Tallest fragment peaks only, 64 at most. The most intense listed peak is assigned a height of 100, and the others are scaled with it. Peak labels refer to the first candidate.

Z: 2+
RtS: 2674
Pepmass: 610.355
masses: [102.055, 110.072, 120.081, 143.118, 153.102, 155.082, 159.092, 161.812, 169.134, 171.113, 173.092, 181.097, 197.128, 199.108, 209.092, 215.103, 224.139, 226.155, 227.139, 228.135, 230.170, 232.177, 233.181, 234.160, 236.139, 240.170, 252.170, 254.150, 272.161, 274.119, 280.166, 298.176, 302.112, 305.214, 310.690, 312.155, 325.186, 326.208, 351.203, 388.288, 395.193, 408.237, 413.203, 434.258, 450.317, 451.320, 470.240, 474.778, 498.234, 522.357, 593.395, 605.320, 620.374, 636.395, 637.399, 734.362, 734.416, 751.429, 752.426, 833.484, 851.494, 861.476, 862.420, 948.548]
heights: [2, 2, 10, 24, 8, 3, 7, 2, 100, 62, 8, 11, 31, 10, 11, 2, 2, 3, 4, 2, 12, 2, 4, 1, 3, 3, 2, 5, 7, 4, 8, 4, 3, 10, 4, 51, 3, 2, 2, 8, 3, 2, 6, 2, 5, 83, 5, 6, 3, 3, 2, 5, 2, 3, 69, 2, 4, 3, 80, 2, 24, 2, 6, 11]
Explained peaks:
y1 451.320
y2 637.399
y3 752.426
y4 851.494
y5 948.548
y5^2 474.778
b2 171.113
b3 272.161
y2-NH3 620.374
y3-H2O 734.416
y4-H2O 833.484
b2-H2O 153.102
b3-H2O 254.150
b4-H2O 351.203
a2 143.118
internal-AT-H2O 155.082
internal-PV-CO 169.134
internal-AT 173.092
internal-TP-H2O 181.097
internal-PV 197.128
internal-TP 199.108
internal-VD 215.103
internal-DW-CO 274.119
internal-TPV-H2O 280.166
internal-TPV 298.176
internal-DW 302.112
internal-PVD 312.155
internal-TPVD 413.203
internal-PVDW 498.234
W immonium 159.092
intact tag 305.214
Match: VATPVDWK[TMTpro]
Certainty: 99%
Modified residues: a TMTpro tag on K8
Formula: C51[13C]7H91N11[15N]2O15
Monoisotopic mass: 1218.6933 Da
Explained intensity: 84%
Backbone bonds with an ion: 6 of 7
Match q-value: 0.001
Taxon: Homo sapiens
Observed mass: 1218.695 Da
Residues whose order the peaks leave open: V1-A2

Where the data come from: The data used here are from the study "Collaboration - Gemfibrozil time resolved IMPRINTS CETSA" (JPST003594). In terms of species, the sample is from Homo sapiens. Conditions of this sample: strain: PC3; fraction: 7. Cleavage enzyme: trypsin. Which instrument and fragmentation? Q Exactive and HCD.